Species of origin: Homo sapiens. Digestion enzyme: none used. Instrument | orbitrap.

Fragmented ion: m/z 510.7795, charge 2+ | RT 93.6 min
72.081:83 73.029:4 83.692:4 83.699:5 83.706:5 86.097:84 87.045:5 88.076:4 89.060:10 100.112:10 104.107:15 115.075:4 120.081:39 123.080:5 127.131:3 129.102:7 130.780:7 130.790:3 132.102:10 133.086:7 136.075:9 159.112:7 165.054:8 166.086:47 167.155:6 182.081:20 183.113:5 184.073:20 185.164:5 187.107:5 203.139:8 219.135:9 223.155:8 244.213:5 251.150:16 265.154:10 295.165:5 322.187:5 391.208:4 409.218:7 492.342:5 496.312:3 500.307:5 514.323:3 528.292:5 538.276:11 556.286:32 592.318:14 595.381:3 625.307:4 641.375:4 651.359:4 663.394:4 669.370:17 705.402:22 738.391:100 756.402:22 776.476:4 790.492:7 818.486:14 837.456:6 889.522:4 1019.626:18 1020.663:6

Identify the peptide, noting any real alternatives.
HIASFLSVF (99%)

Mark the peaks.
b7-H2O 738.39; L/I immonium 86.10; V immonium 72.08; y1 166.09; F immonium 120.08; b5 556.29; b7 756.40; b6 669.37; b2 251.15; b5-H2O 538.28; y2 265.15; a2 223.16; int SV-CO 159.11; b4 409.22; b8-H2O 837.46; int SV 187.11; a5 528.29; b3 322.19; b6-H2O 651.36; a6 641.38; b4-H2O 391.21

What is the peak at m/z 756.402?
The ion b7 accounts for m/z 756.402: the first 7 residues (HIASFLS), charge 1+.

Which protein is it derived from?
Thioredoxin reductase-like selenoprotein T (SELENOT, P62341), residues 84 to 92.

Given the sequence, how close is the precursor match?
theoretical_mz=510.7793; error=+0.4 ppm.

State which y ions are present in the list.
y1 and y2.